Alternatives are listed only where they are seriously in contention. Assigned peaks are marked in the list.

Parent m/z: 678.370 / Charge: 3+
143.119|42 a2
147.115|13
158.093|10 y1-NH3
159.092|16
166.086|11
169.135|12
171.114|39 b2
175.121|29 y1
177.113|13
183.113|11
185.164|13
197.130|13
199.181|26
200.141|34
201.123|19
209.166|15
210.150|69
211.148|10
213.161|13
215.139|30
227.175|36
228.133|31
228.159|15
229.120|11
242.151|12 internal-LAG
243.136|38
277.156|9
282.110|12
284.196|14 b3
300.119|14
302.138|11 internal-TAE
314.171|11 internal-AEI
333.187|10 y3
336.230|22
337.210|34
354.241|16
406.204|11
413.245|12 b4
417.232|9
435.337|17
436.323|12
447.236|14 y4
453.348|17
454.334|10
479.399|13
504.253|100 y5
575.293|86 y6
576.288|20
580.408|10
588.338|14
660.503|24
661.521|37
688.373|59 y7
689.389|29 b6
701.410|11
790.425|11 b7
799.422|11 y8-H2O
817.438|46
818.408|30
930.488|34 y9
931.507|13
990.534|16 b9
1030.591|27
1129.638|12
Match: AVLEYLTAEILELAGNASR (99%)
PTMs: none; Formula: C90H149N23O30; Calculated mass: 2032.0841 Da; Protein match: Histone H2A type 1-A (H2AC1, Q96QV6); Position in protein: 54-72; Organism: Homo sapiens; Specificity: one end was not made by the enzyme; Order taken from the database: A1-V2, Y5-L6, A8-E9, L11-E12, A17-S18

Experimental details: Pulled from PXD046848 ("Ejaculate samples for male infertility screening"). The sample is from Homo sapiens. The sample: material: spermatozoa; clinical group: healthy normozoospermic fertile. Protease for the digest: trypsin. The experiment used Q Exactive HF as its mass spectrometer.